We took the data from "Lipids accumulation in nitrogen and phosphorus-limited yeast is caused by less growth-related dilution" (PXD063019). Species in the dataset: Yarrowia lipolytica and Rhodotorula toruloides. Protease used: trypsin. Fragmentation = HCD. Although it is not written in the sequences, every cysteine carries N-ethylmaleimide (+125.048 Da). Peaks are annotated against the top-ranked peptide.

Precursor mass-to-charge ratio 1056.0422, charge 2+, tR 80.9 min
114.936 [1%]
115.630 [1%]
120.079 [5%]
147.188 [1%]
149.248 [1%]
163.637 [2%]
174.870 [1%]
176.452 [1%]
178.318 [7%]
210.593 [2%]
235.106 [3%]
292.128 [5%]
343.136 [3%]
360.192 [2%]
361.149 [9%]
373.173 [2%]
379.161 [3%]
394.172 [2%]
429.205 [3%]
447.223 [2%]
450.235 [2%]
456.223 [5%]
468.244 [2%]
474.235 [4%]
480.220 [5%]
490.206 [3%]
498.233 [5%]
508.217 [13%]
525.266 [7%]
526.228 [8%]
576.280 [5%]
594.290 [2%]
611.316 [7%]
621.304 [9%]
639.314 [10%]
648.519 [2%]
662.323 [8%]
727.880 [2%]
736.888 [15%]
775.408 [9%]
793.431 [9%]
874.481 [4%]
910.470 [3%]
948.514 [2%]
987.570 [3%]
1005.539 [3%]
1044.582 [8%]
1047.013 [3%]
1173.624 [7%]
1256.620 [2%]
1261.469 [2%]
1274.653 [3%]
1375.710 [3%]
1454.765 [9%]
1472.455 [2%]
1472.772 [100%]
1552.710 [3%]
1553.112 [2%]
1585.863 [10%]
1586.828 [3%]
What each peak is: y4+ at 468.244; y5+ +G at 525.266; y6+ +H at 662.323; y7+ +L at 775.408; y8+ +V at 874.481; y9+ +L at 987.570; y10+ +G at 1044.582; y11+ +E at 1173.624; y13+ +TT at 1375.710; y14+ +P at 1472.772; y14++ at 736.888; y15+ +L at 1585.863; y15++ at 793.431; b3+ +SGF at 292.128; b4+ +S at 379.161; b5+ +F at 526.228; b6+ +L at 639.314; b15+ at 1586.828; y4-H2O+ at 450.235; y14-H2O+ at 1454.765; y14-H2O++ at 727.880; b4-H2O+ at 361.149; b5-H2O+ at 508.217; b6-H2O+ at 621.304; a5+ at 498.233; a6+ at 611.316; internal FS at 235.106; imm(F) at 120.079
Match: SGFSFLPTTEGLVLHGGYTK (firm, 99%)
Mods: none | Chemical formula: C98H147N23O29 | Explained intensity: 77%